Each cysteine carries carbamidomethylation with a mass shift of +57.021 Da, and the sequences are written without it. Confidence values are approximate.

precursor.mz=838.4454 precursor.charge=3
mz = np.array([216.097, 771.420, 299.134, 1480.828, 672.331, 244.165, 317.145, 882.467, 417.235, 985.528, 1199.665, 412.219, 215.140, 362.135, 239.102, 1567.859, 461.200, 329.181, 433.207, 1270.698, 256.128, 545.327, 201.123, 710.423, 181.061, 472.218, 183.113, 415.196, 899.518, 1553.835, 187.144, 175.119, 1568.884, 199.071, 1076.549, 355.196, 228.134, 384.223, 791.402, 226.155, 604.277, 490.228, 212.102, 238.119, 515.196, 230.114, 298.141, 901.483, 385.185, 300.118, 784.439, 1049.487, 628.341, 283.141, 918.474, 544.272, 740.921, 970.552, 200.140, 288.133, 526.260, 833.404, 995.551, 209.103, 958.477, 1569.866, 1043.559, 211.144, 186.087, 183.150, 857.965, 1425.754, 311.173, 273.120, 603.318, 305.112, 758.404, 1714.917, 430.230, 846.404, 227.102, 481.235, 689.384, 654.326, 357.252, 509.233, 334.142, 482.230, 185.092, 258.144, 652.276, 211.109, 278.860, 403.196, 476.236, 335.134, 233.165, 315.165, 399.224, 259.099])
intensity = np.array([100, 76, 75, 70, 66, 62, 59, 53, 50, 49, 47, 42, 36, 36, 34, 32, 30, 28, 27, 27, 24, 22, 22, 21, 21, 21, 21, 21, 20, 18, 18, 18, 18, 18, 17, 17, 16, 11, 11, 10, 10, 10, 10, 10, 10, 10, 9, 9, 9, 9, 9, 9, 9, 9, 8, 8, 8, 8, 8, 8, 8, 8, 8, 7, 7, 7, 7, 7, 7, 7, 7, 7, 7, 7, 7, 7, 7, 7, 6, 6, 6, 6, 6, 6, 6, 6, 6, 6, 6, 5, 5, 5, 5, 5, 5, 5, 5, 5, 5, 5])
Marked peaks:
ion	m/z
y(4)	417.235
y(5) +K	545.327
y(7) +PE	771.420
y(8) +K	899.518
y(9) +A	970.552
y(11) +TQ	1199.665
y(12) +A	1270.698
y(14) +PL	1480.828
y(14)++	740.921
y(15) +S	1567.859
y(15)++	784.439
y(16) +F	1714.917
y(16)++	857.965
y(17)++ +S	901.483
y(19)++ +PA	985.528
b(2) +SQ	216.097
b(3) +T	317.145
b(4) +L	430.230
b(5) +N	544.272
y(2)-H2O	215.140
y(4)-H2O	399.224
y(6)-NH3++	329.181
b(2)-NH3	199.071
b(3)-H2O	299.134
b(3)-NH3	300.118
b(4)-H2O	412.219
b(5)-H2O	526.260
internal PL-CO	183.150
internal SP	185.092
internal AK	200.140
internal PL	211.144
internal NP	212.102
internal KP	226.155
internal PE	227.102
internal LN	228.134
internal QT	230.114
internal PAS-H2O	238.119
internal PAS	256.128
internal EK	258.144
internal NPA	283.141
internal KPE	355.196
internal PASF	403.196
internal PASFS	490.228
Suggested sequence: SQTLNPASFSPLATQAKPEKPSTL
Posterior probability: 99%
PTMs: none | Elemental formula: C111H181N29O37 | Calculated mass: 2512.3173 Da | Mass error: -1.2 ppm | Intensity explained: 55% | Bonds covered: 15 of 23 | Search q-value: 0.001 | Protein: Afadin (Afdn, Q9QZQ1) | Protein's organism: Mus musculus | Measured neutral mass: 2512.314 Da | Specificity: one end was not made by the enzyme

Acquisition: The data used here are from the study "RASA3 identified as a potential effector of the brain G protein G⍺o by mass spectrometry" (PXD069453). The sample originates from Mus musculus. Sample conditions: material: whole brain lysate immunoprecipitate; treatment: control IgG IP; extract: gel plug in-gel tryptic digest. Protease for the digest: trypsin. These spectra were measured on Q Exactive Plus.